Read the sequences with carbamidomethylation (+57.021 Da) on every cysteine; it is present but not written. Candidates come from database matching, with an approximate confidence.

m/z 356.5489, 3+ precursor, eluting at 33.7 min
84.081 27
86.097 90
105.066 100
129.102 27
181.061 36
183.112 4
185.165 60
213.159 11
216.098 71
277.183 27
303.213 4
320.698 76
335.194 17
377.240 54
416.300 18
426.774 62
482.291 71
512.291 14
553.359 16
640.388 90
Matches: {"SQVISHIRK": "99%"}
PTMs: none
Formula: C46H82N16O13
Calculated monoisotopic mass: 1066.6247 Da
Matched intensity: 80%
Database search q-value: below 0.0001
Stretches of unproven order: S1-Q2, R8-K9
Peak assignments:
immonium K-NH3	84.08
immonium L/I	86.10
y1-H2O	129.10
int(VI-CO)	185.17
int(VI)	213.16
b2	216.10
y4^2	277.18
y2	303.21
y5^2	320.70
y6^2	377.24
y3	416.30
y7^2	426.77
y8-NH3^2	482.29
y4	553.36
y5	640.39

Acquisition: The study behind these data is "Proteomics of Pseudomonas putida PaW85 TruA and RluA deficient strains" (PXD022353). Organism of origin: Pseudomonas putida KT2440. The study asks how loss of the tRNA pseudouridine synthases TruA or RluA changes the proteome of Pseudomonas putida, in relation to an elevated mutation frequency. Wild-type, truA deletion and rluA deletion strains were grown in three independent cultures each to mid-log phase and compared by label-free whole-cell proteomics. Experimental condition: strain: PaW85 (KT2440 isogenic); material: whole cells; genotype: truA deletion; medium: M9 glucose + casamino acids; time: mid-log phase. Digested with trypsin. Source instrument: LTQ Orbitrap XL.